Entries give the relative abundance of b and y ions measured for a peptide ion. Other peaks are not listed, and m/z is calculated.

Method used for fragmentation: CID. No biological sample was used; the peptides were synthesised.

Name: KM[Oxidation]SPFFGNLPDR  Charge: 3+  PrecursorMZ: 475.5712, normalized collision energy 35
175.119	200 "y1"
194.103	500 "y3(2+)"
230.615	100 "b4(2+)"
250.645	300 "y4(2+)"
276.138	200 "b2"
290.146	1000 "y2"
304.149	400 "b5(2+)"
307.666	500 "y5(2+)"
336.177	600 "y6(2+)"
363.170	600 "b3"
377.683	2500 "b6(2+)"
387.199	10000 "y3"
406.194	1899 "b7(2+)"
409.711	1801 "y7(2+)"
460.222	400 "b4"
463.215	4199 "b8(2+)"
500.283	800 "y4"
519.758	7798 "b9(2+)"
531.772	100 "y9(2+)"
575.288	400 "y10(2+)"
607.291	2900 "b5"
614.326	1100 "y5"
671.347	1100 "y6"
754.359	900 "b6"
811.381	400 "b7"
818.416	200 "y7"
925.424	400 "b8"
1038.508	200 "b9"

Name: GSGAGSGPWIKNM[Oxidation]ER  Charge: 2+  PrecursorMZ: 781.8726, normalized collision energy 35
273.119	300 "b4"
304.162	400 "y2"
330.141	200 "b5"
417.173	200 "b6"
451.197	800 "y3"
474.194	300 "b7"
496.753	200 "y7(2+)"
545.279	1200 "y8(2+)"
556.778	300 "b12(2+)"
565.240	5601 "y4"
571.247	200 "b8"
573.790	2800 "y9(2+)"
617.306	3000 "y10(2+)"
630.296	1100 "b13(2+)"
645.817	4299 "y11(2+)"
681.335	2000 "y12(2+)"
693.335	10000 "y5"
694.817	2700 "b14(2+)"
709.846	3501 "y13(2+)"
753.362	3701 "y14(2+)"
757.326	1000 "b9"
806.419	3301 "y6"
870.410	1600 "b10"
992.498	800 "y7"
998.505	1200 "b11"
1089.551	5400 "y8"
1112.548	600 "b12"
1146.572	3799 "y9"
1233.604	1100 "y10"
1259.584	300 "b13"
1290.626	1400 "y11"
1388.626	900 "b14"

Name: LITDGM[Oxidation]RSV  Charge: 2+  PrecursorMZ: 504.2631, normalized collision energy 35
205.118	278 "y2"
227.175	3611 "b2"
328.223	1250 "b3"
361.219	278 "y3"
391.179	9585 "y7(2+)"
402.208	417 "b7(2+)"
443.250	278 "b4"
445.724	2222 "b8(2+)"
447.721	417 "y8(2+)"
565.276	695 "y5"
647.307	139 "b6"
680.303	2500 "y6"
781.351	10000 "y7"
803.408	278 "b7"

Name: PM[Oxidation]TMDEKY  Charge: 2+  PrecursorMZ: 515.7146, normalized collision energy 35
182.081	1500 "y1"
245.095	1600 "b2"
277.626	100 "y4(2+)"
310.176	1000 "y2"
346.143	800 "b3"
393.671	400 "y6(2+)"
425.178	1801 "b7(2+)"
439.219	6499 "y3"
477.184	1100 "b4"
554.246	500 "y4"
592.211	10000 "b5"
685.286	900 "y5"
721.253	3201 "b6"
786.334	3101 "y6"
849.348	2500 "b7"
933.369	500 "y7"

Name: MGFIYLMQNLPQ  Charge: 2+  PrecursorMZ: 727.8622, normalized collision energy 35
244.129	4500 "y2"
336.138	900 "b3"
357.213	700 "y3"
449.222	1100 "b4"
471.256	700 "y4"
599.315	3999 "y5"
612.285	2300 "b5"
843.439	2100 "y7"
856.410	4299 "b7"
984.468	1600 "b8"
1006.503	3301 "y8"
1098.511	900 "b9"
1119.587	300 "y9"
1211.595	10000 "b10"
1308.648	300 "b11"

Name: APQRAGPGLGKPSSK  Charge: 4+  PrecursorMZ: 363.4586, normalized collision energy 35
147.113	270 "y1"
169.097	405 "b2"
209.618	405 "y4(2+)"
291.161	946 "b6(2+)"
321.177	270 "y3"
339.688	135 "b7(2+)"
345.202	270 "b11(3+)"
385.560	540 "y12(3+)"
387.229	270 "y8(2+)"
418.230	1081 "y4"
424.741	135 "b9(2+)"
428.246	6890 "y13(3+)"
435.756	946 "y9(2+)"
453.257	270 "b4"
460.597	10000 "y14(3+)"
464.267	405 "y10(2+)"
581.315	135 "b6"

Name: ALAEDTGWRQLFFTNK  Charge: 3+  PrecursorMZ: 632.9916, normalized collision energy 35
185.128	253 "b2"
256.166	127 "b3"
500.746	253 "b9(2+)"
509.272	253 "y4"
527.296	127 "y8(2+)"
564.775	506 "b10(2+)"
620.335	127 "y9(2+)"
621.317	506 "b11(2+)"
648.846	253 "y10(2+)"
656.340	633 "y5"
694.852	253 "b12(2+)"
699.370	380 "y11(2+)"
756.883	759 "y12(2+)"
769.424	127 "y6"
821.405	1393 "y13(2+)"
856.923	10000 "y14(2+)"
913.465	253 "y15(2+)"

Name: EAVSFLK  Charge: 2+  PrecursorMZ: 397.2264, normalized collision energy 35
147.113	3899 "y1"
201.087	6699 "b2"
247.652	300 "y4(2+)"
260.197	3000 "y2"
297.186	500 "y5(2+)"
300.155	900 "b3"
332.705	300 "y6(2+)"
387.187	5298 "b4"
407.265	10000 "y3"
494.297	600 "y4"
534.256	1500 "b5"
593.366	9302 "y5"
647.340	4199 "b6"
664.403	1300 "y6"

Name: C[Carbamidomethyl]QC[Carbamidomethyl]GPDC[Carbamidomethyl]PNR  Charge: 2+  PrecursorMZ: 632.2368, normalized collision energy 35
289.096	4800 "b2"
379.666	300 "y6(2+)"
386.215	7002 "y3"
449.127	4299 "b3"
506.149	2100 "b4"
546.245	7300 "y4"
552.221	500 "y9(2+)"
603.201	300 "b5"
661.272	700 "y5"
718.228	4199 "b6"
758.325	4900 "y6"
815.346	10000 "y7"
878.259	2300 "b7"
975.312	9600 "b8"
1089.355	800 "b9"

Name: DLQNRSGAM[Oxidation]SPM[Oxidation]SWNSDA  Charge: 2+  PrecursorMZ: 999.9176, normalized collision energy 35
471.220	200 "b4"
627.321	2200 "b5"
660.787	700 "b12(2+)"
679.268	900 "y6"
704.303	200 "b13(2+)"
714.353	1700 "b6"
764.811	100 "y14(2+)"
771.374	1200 "b7"
797.343	300 "b14(2+)"
821.833	1000 "y15(2+)"
842.411	3701 "b8"
854.364	1400 "b15(2+)"
885.862	1600 "y16(2+)"
897.880	400 "b16(2+)"
923.356	100 "y8"
942.404	300 "y17(2+)"
955.394	400 "b17(2+)"
989.447	10000 "b9"
1010.388	4800 "y9"
1157.424	2200 "y10"
1228.461	500 "y11"
1285.482	1200 "y12"
1320.567	1100 "b12"
1372.514	1400 "y13"
1528.615	400 "y14"
1642.658	200 "y15"